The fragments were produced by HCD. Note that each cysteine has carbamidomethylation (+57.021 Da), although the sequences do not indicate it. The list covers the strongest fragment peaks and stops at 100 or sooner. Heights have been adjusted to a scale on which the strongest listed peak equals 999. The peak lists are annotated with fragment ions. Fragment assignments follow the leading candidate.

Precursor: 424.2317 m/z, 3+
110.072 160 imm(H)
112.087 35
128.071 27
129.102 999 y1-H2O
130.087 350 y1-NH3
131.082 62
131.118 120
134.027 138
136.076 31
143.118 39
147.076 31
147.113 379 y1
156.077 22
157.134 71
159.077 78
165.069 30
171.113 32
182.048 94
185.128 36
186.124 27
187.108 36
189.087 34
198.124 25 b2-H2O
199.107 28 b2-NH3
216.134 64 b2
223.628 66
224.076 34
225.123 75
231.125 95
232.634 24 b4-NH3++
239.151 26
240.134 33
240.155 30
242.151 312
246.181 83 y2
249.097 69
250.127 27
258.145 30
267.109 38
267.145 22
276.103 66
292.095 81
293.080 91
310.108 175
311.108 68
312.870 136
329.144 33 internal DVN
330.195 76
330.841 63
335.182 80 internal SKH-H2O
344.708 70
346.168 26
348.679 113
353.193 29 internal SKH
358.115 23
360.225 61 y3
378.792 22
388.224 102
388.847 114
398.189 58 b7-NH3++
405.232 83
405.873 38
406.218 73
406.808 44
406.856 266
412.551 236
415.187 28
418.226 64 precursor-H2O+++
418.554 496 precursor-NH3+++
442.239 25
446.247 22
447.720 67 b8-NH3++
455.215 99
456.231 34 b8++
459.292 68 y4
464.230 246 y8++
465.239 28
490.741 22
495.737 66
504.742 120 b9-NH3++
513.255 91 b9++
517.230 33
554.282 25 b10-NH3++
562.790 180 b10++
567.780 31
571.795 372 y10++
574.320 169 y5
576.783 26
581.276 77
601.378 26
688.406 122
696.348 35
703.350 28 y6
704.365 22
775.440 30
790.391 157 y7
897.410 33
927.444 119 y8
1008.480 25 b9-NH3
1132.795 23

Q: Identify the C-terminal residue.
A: K (lysine).

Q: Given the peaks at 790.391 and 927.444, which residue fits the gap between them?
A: Delta = 137.053; match: histidine (H) (residue mass 137.059).

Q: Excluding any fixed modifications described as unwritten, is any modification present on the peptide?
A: Modifications to report: none.

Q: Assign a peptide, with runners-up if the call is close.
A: KSKHSEDVNVK, probability 99%

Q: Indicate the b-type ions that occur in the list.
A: b2, b8, b9 and b10.

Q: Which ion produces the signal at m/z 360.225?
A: m/z 360.225: y3, the last 3 residues (NVK), charge 1+.